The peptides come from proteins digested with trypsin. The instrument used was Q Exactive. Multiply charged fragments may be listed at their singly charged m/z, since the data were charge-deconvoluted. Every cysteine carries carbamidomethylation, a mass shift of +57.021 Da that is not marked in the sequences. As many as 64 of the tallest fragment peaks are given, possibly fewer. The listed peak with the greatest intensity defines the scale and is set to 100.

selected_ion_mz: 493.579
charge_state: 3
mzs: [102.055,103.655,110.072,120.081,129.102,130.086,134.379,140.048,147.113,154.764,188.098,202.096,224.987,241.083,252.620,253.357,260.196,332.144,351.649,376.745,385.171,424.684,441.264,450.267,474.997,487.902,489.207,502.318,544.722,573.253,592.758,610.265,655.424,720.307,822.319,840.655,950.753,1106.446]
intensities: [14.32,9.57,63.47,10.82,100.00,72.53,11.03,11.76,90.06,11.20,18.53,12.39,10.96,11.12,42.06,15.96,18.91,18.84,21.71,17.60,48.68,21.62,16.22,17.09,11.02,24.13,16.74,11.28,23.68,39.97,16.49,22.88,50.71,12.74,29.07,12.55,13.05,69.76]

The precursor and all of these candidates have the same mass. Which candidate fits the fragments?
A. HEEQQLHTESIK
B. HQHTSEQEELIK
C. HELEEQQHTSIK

Answer: B (HQHTSEQEELIK). b and y ions matched in the spectrum: 3 for A, 10 for B and 3 for C.

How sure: firm, 99%
Ions assigned: 129.102 = y1-H2O; 147.113 = y1; 130.086 = y1-NH3; 1106.446 = b9; 110.072 = imm H; 385.171 = b3-H2O; 252.620 = b4++; 573.253 = b5-H2O; 487.902 = precursor-NH3+++; 544.722 = b9-H2O++; 610.265 = b10++; 351.649 = b6-H2O++; 424.684 = b7++; 260.196 = y2; 489.207 = b8++; 102.055 = imm E; 720.307 = b6; 202.096 = b3++; 502.318 = y4